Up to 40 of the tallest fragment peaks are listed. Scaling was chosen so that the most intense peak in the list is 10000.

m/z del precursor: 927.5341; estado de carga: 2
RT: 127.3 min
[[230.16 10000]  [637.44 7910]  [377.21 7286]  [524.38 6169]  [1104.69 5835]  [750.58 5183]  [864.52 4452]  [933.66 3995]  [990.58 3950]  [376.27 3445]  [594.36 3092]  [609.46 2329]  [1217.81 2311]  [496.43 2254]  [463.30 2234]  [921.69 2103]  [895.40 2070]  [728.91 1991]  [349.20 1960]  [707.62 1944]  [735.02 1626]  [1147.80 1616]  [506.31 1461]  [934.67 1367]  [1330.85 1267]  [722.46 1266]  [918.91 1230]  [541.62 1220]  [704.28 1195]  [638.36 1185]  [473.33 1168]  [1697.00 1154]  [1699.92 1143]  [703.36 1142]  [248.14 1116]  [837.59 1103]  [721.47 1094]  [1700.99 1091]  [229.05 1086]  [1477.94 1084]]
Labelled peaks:
a1: 349.20
y1: 376.27
b1: 377.21
y2: 463.30
a2: 496.43
b2-H2O: 506.31
b2: 524.38
y3: 594.36
a3 or y9++: 609.46
b3: 637.44
b3 isotope: 638.36
y4: 707.62
a4: 722.46
b4: 750.58
b5: 864.52
prec-H2O++: 918.91
b6: 921.69
y6: 933.66
y6 isotope: 934.67
y7: 990.58
y8: 1104.69
b8: 1147.80
y9: 1217.81
y10: 1330.85
y11: 1477.94
Best hit: (tmt)-FFLINGPEIMSK(tmt), 99%
PTMs: a TMT 6/10/11-plex tag on the N-terminus and a TMT 6/10/11-plex tag on K12; Monoisotopic mass: 1853.0527 Da; Backbone bonds with an ion: 10 of 11; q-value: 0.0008; Measured neutral mass: 1853.054 Da; Cleavage: one end was not made by the enzyme

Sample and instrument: Sample source (organism): Homo sapiens. Peptides were produced with trypsin as the protease. Recorded with HCD fragmentation (instrument: Orbitrap Fusion). MS2 resolution: low (0.5 m/z tolerance).